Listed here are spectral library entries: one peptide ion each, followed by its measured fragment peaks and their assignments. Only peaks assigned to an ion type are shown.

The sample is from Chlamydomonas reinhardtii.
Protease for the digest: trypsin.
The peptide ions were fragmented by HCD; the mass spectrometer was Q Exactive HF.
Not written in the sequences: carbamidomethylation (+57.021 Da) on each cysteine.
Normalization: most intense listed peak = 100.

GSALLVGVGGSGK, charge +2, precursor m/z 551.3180
129.102 <19.4> [y_1-H2O] / 130.086 <10.2> [y_1-NH3] / 145.061 <7.0> [b_2] / 147.113 <15.7> [y_1] / 157.134 <6.4> [internal AL-CO] / 185.128 <13.0> [internal AL] / 185.165 <6.4> [internal LV-CO] / 186.124 <4.7> [y_2-H2O] /
198.087 <86.3> [b_3-H2O] / 199.181 <10.2> [internal LL-CO] / 202.083 <6.3> [internal GGS] / 204.134 <15.2> [y_2] / 213.159 <4.5> [internal LV] / 216.098 <50.2> [b_3] / 227.175 <8.2> [internal LL] / 291.166 <15.4> [y_3] /
298.214 <5.4> [internal ALL] / 301.187 <25.7> [a_4] / 311.171 <15.7> [b_4-H2O] / 329.181 <38.7> [b_4] / 348.188 <17.6> [y_4] / 369.248 <5.2> [internal LVGV] / 387.198 <6.7> [y_5-H2O] / 405.209 <52.3> [y_5] /
414.271 <12.1> [a_5] / 424.256 <9.9> [b_5-H2O] / 442.265 <9.7> [b_5] / 504.279 <17.4> [y_6] / 543.285 <6.8> [y_7-H2O] / 561.299 <100.0> [y_7] / 660.367 <79.4> [y_8] / 773.451 <47.2> [y_9] /
886.528 <7.8> [y_10]
Estimated confidence: 0.99

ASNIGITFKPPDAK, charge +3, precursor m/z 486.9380
120.081 <35.7> [imm F] / 129.102 <100.0> [y_1-H2O] / 130.087 <8.2> [y_1-NH3] / 131.082 <27.4> [a_2] / 147.113 <20.0> [y_1] / 159.076 <19.4> [b_2] / 200.139 <39.2> [y_2-H2O] / 201.123 <20.8> [y_2-NH3] /
218.150 <47.4> [y_2] / 273.119 <7.3> [b_3] / 285.155 <9.4> [internal NIG] / 310.139 <9.4> [internal PPD] / 430.231 <8.1> [y_4] / 509.273 <10.9> [y_5-H2O] / 527.282 <73.5> [y_5] / 537.301 <8.5> [y_10++] /
655.372 <10.5> [y_6] / 802.438 <10.1> [y_7] / 903.498 <20.5> [y_8] / 1073.583 <10.6> [y_10]
Estimated confidence: 0.99

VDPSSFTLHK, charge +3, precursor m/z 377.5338
110.072 <100.0> [imm H] / 120.081 <52.1> [imm F] / 129.102 <32.6> [y_1-H2O] / 130.086 <23.9> [y_1-NH3] / 147.113 <35.4> [y_1] / 187.108 <70.2> [a_2] / 215.103 <49.5> [b_2] / 266.160 <34.7> [y_2-H2O] /
284.171 <45.2> [y_2] / 352.198 <15.8> [internal TLH] / 397.255 <13.7> [y_3] / 498.304 <21.1> [y_4] / 645.361 <10.2> [y_5] / 714.396 <12.2> [y_6-H2O] / 732.396 <19.6> [y_6] / 819.428 <35.0> [y_7]
Estimated confidence: 0.99

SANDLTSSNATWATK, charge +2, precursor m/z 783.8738
129.102 <23.4> [y_1-H2O] / 131.082 <51.9> [a_2] / 147.113 <39.5> [y_1] / 159.076 <54.4> [b_2] / 248.159 <35.7> [y_2] / 273.118 <38.5> [b_3] / 319.197 <49.5> [y_3] / 343.163 <33.7> [internal NDL] /
370.134 <28.2> [b_4-H2O] / 388.145 <75.7> [b_4] / 505.274 <34.1> [y_4] / 965.462 <66.8> [y_9] / 1066.519 <100.0> [y_10] / 1179.584 <34.5> [y_11] / 1294.621 <26.1> [y_12]
Estimated confidence: 0.99

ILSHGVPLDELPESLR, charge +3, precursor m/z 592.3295
102.056 <14.2> [imm E] / 110.072 <14.3> [imm H] / 169.133 <3.8> [internal VP-CO] / 173.129 <5.0> [internal LS-CO] / 175.119 <21.5> [y_1] / 183.149 <8.5> [internal PL-CO] / 197.129 <6.1> [internal VP] / 199.107 <5.9> [internal PE-CO] /
199.180 <3.7> [a_2] / 201.124 <3.5> [internal LS] / 211.144 <5.7> [internal PL] / 227.103 <5.4> [internal PE] / 245.077 <9.4> [internal DE] / 282.121 <3.6> [internal SHG] / 301.169 <37.3> [y_5++] / 314.134 <3.7> [internal PES] /
326.170 <10.1> [internal PLD] / 338.182 <11.3> [internal LSH] / 375.236 <15.8> [y_3] / 381.188 <3.7> [internal SHGV] / 455.215 <7.1> [internal PLDE] / 504.278 <13.8> [y_4] / 508.288 <8.1> [b_5] / 579.363 <7.2> [a_6] /
584.307 <6.4> [y_5-NH3] / 589.342 <4.0> [b_6-H2O] / 601.331 <100.0> [y_5] / 607.356 <36.1> [b_6] / 714.411 <7.4> [y_6] / 817.489 <3.8> [b_8] / 843.454 <4.5> [y_7] / 932.518 <10.4> [b_9] /
958.492 <5.8> [y_8] / 1061.561 <15.2> [b_10]
Estimated confidence: 0.99